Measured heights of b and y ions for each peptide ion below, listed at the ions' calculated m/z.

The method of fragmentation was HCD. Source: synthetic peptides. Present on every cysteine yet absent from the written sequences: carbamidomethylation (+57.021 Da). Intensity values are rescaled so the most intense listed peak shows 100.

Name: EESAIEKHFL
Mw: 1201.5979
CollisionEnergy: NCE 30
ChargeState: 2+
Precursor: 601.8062
mz_array: [132.102, 259.092, 279.170, 346.124, 393.729, 416.229, 417.162, 429.248, 462.725, 472.764, 530.246, 536.259, 537.285, 544.324, 673.367, 786.451, 857.488, 924.442, 944.520, 1073.563]
intensity_array: [7, 62, 66, 17, 16, 80, 20, 14, 13, 84, 8, 76, 25, 46, 100, 68, 32, 10, 98, 5]
annotation: ["y1+", "b2+", "y2+", "b3+", "y6++", "y3+", "b4+", "y7++", "b8++", "y8++", "b5+", "b9++", "y9++", "y4+", "y5+", "y6+", "y7+", "b8+", "y8+", "y9+"]

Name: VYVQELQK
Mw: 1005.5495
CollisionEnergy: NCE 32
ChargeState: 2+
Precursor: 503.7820
mz_array: [147.113, 259.153, 263.139, 275.171, 323.182, 362.207, 372.716, 388.255, 490.266, 517.298, 645.357, 744.425, 907.488]
intensity_array: [7, 2, 48, 16, 1, 3, 1, 17, 2, 21, 36, 100, 37]
annotation: ["y1+", "y4++", "b2+", "y2+", "y5++", "b3+", "y6++", "y3+", "b4+", "y4+", "y5+", "y6+", "y7+"]

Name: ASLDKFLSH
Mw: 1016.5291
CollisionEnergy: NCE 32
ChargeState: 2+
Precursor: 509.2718
mz_array: [156.077, 159.076, 243.109, 272.160, 316.182, 356.193, 373.695, 387.187, 430.237, 473.753, 503.261, 515.282, 631.356, 662.351, 746.383, 775.435, 859.467, 862.467, 946.499]
intensity_array: [100, 15, 31, 1, 5, 11, 9, 7, 28, 48, 22, 3, 17, 8, 33, 5, 11, 8, 4]
annotation: ["y1+", "b2+", "y2+", "b3+", "y5++", "y3+", "y6++", "b4+", "y7++", "y8++", "y4+", "b5+", "y5+", "b6+", "y6+", "b7+", "y7+", "b8+", "y8+"]

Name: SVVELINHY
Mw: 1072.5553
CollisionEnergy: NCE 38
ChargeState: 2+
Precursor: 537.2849
mz_array: [182.081, 187.108, 286.176, 319.140, 433.183, 546.267, 659.351, 788.394, 887.462]
intensity_array: [56, 100, 14, 85, 60, 25, 45, 35, 23]
annotation: ["y1+", "b2+", "b3+", "y2+", "y3+", "y4+", "y5+", "y6+", "y7+"]

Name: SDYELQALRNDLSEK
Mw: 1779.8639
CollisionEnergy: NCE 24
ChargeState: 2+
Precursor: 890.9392
mz_array: [147.113, 276.155, 363.187, 366.130, 476.271, 495.172, 587.315, 591.298, 608.256, 643.857, 653.307, 705.341, 708.378, 709.849, 736.315, 753.365, 789.910, 807.352, 817.886, 847.423, 861.442, 920.436, 974.527, 1045.564, 1076.537, 1173.622, 1190.580, 1286.706, 1305.607, 1415.749, 1418.691, 1505.723, 1634.766]
intensity_array: [16, 13, 25, 5, 44, 15, 3, 4, 9, 16, 7, 7, 5, 3, 4, 3, 100, 6, 3, 3, 12, 5, 7, 12, 5, 10, 3, 4, 35, 3, 17, 11, 17]
annotation: ["y1+", "y2+", "y3+", "b3+", "y4+", "b4+", "y10++", "y5+", "b5+", "y11++", "b11++", "y6+", "y12++", "b12++", "b6+", "b13++", "y13++", "b7+", "b14++", "y14++", "y7+", "b8+", "y8+", "y9+", "b9+", "y10+", "b10+", "y11+", "b11+", "y12+", "b12+", "b13+", "b14+"]

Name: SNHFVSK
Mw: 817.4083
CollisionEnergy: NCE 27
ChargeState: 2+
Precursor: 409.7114
mz_array: [147.113, 202.082, 234.145, 309.174, 333.213, 339.141, 366.195, 480.282, 486.210, 585.278, 617.341, 672.310]
intensity_array: [100, 6, 29, 33, 6, 28, 20, 17, 19, 6, 30, 6]
annotation: ["y1+", "b2+", "y2+", "y5++", "y3+", "b3+", "y6++", "y4+", "b4+", "b5+", "y5+", "b6+"]

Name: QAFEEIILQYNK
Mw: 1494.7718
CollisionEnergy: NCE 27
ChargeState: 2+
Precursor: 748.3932
mz_array: [147.113, 200.103, 261.156, 347.171, 424.219, 476.214, 552.278, 605.257, 648.845, 665.362, 718.341, 778.446, 831.425, 891.530, 944.509, 1020.572, 1072.567, 1149.615, 1235.631, 1296.683, 1349.674, 1367.721]
intensity_array: [11, 45, 31, 30, 59, 10, 52, 10, 3, 90, 16, 100, 9, 61, 4, 56, 3, 41, 1, 54, 1, 9]
annotation: ["y1+", "b2+", "y2+", "b3+", "y3+", "b4+", "y4+", "b5+", "y10++", "y5+", "b6+", "y6+", "b7+", "y7+", "b8+", "y8+", "b9+", "y9+", "b10+", "y10+", "b11+", "y11+"]

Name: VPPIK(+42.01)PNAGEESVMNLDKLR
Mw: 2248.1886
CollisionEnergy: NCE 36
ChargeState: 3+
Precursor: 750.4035
mz_array: [175.119, 197.128, 288.203, 294.181, 379.730, 416.298, 445.250, 531.325, 538.300, 577.371, 644.409, 731.372, 758.452, 836.920, 859.504, 889.492, 921.973, 988.561, 1027.041, 1075.593, 1204.635, 1390.699, 1461.737, 1672.832]
intensity_array: [31, 31, 5, 4, 4, 58, 12, 23, 6, 21, 21, 4, 53, 27, 11, 100, 13, 25, 6, 44, 22, 16, 9, 45]
annotation: ["y1+", "b2+", "y2+", "b3+", "y6++", "y3+", "y7++", "y4+", "y9++", "b5+", "y5+", "y13++", "y6+", "y15++", "b8+", "y7+", "y16++", "y8+", "y18++", "y9+", "y10+", "y12+", "y13+", "y15+"]

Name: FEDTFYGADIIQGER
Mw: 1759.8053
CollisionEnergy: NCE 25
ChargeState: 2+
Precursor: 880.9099
mz_array: [175.119, 277.118, 304.162, 361.183, 392.145, 489.242, 493.193, 561.283, 602.326, 634.817, 640.261, 685.341, 715.410, 742.854, 803.325, 830.437, 860.346, 901.474, 931.383, 958.495, 1046.410, 1121.559, 1159.494, 1268.627, 1272.578, 1369.675, 1400.637, 1484.702]
intensity_array: [5, 17, 2, 16, 19, 21, 21, 2, 18, 2, 22, 1, 11, 1, 15, 25, 3, 18, 5, 100, 4, 83, 4, 20, 3, 7, 1, 7]
annotation: ["y1+", "b2+", "y2+", "y3+", "b3+", "y4+", "b4+", "y10++", "y5+", "y11++", "b5+", "y12++", "y6+", "y13++", "b6+", "y7+", "b7+", "y8+", "b8+", "y9+", "b9+", "y10+", "b10+", "y11+", "b11+", "y12+", "b12+", "y13+"]

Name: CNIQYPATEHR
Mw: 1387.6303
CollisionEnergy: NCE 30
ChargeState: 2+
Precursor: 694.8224
mz_array: [175.119, 275.081, 312.178, 355.683, 388.165, 516.224, 542.268, 613.305, 679.287, 710.358, 873.421, 1001.480, 1114.564]
intensity_array: [11, 55, 11, 1, 34, 16, 3, 3, 5, 100, 57, 45, 15]
annotation: ["y1+", "b2+", "y2+", "y6++", "b3+", "b4+", "y4+", "y5+", "b5+", "y6+", "y7+", "y8+", "y9+"]